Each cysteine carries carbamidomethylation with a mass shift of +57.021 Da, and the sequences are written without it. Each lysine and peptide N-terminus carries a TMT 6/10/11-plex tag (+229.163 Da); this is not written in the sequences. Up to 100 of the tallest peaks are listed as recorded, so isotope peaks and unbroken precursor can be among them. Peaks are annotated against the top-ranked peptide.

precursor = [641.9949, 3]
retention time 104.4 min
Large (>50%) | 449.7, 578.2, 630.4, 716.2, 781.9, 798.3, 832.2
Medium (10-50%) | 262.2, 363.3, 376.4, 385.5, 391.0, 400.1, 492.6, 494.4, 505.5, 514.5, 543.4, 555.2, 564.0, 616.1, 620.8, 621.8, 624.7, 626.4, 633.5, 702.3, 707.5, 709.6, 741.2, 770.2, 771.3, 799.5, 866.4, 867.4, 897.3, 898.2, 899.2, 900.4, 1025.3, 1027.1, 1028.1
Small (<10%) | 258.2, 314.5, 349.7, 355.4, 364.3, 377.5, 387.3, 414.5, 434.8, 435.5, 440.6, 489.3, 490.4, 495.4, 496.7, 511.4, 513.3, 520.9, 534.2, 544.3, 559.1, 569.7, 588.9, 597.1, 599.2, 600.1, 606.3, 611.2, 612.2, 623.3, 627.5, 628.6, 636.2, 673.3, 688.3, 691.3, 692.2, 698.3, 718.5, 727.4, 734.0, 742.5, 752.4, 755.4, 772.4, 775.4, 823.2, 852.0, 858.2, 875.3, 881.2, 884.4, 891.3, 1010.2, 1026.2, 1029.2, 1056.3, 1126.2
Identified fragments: 716.2: b11 2+, 578.2: b9 2+, 832.2: b13 2+, 798.3: b6, 781.9: b12 2+, 897.3: b7, 899.2: y7, 494.4: y4, 363.3: y3, 770.2: y6, 799.5: b6 isotope, 543.4: b3, 514.5: y8 2+, 564.0: y9 2+, 898.2: b7 isotope, 771.3: y6 isotope, 385.5: y6 2+, 866.4: b14-H2O 2+, 262.2: y2, 1025.3: b8, 727.4: b5, 495.4: y4 isotope, 544.3: b3 isotope, 364.3: y3 isotope, 599.2: y10 2+, 1026.2: b8 isotope, 691.3: y12 2+
Assignment: ALEPSAVQEEFMTSR
P(correct): 0.99
Modified residues: only the fixed ones | Formula: C80[13C]4H135N20[15N]O28S | Precursor error: +0.9 ppm | Share of listed intensity explained: 48% | Bond coverage: 9 of 14 | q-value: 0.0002

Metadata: Taxon: Homo sapiens. Conditions of this sample: run type: fraction series; material: hiPSC-derived pancreatic endocrine cells and adult pancreatic islets (mixed in TMT pool); extract: basic pH reversed-phase peptide fraction. The protease used was trypsin. Instrument: Orbitrap Fusion; fragmentation: CID. Fragment m/z values are accurate only to about 0.5.